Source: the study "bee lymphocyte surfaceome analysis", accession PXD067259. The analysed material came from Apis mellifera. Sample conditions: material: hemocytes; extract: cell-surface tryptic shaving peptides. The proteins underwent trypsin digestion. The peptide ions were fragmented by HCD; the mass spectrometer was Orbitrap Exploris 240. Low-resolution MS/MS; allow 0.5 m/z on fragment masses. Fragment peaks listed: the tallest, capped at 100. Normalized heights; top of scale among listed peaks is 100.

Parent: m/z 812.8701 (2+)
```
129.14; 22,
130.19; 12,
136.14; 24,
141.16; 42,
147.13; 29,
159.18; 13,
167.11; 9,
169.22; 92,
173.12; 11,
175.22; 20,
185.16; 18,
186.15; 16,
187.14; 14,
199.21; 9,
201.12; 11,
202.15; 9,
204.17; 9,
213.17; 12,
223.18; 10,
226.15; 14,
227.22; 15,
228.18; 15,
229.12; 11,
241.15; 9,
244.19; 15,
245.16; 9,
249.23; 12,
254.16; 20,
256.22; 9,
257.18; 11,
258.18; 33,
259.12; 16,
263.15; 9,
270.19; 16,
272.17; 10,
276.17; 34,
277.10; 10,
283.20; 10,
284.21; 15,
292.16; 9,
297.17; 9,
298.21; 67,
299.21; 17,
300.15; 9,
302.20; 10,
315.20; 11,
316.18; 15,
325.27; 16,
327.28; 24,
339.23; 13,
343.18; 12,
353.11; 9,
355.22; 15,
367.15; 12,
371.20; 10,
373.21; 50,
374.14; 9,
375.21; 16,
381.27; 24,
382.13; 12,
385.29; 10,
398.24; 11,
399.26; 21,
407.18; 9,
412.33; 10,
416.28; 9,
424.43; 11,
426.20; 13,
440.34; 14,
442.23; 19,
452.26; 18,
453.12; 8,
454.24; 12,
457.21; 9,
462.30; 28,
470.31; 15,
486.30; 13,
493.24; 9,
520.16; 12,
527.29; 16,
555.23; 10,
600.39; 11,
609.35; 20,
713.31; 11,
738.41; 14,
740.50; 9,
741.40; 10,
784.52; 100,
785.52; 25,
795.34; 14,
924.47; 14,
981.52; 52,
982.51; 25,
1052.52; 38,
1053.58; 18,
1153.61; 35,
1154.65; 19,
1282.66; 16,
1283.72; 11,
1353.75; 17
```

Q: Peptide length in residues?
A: Length: 16 residues.

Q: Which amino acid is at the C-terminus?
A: Lysine, K.

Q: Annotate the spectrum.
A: 129.14 [y1-H2O], 147.13 [y1 or a2], 175.22 [b2], 244.19 [a3], 254.16 [b3-H2O], 258.18 [y2-H2O], 272.17 [b3], 276.17 [y2], 315.20 [a4], 325.27 [b4-H2O], 343.18 [b4], 375.21 [y3], 454.24 [b5-H2O], 462.30 [y4], 555.23 [b6-H2O], 609.35 [y5], 738.41 [y6], 924.47 [y8], 981.52 [y9], 982.51 [y9+i], 1052.52 [y10], 1053.58 [y10+i], 1153.61 [y11], 1154.65 [y11+i], 1282.66 [y12], 1283.72 [y12+i], 1353.75 [y13]

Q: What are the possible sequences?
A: SSPAETAGGEEFSVEK
Reliability: 0.99

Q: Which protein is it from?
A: Heterochromatin protein 1 (410395, A0A7M7R4G9), residues 7 to 22.

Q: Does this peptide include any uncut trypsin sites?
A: No.

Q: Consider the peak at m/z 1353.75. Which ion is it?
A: The signal at m/z 1353.75 is annotated y13: the last 13 residues (AETAGGEEFSVEK), charge 1+.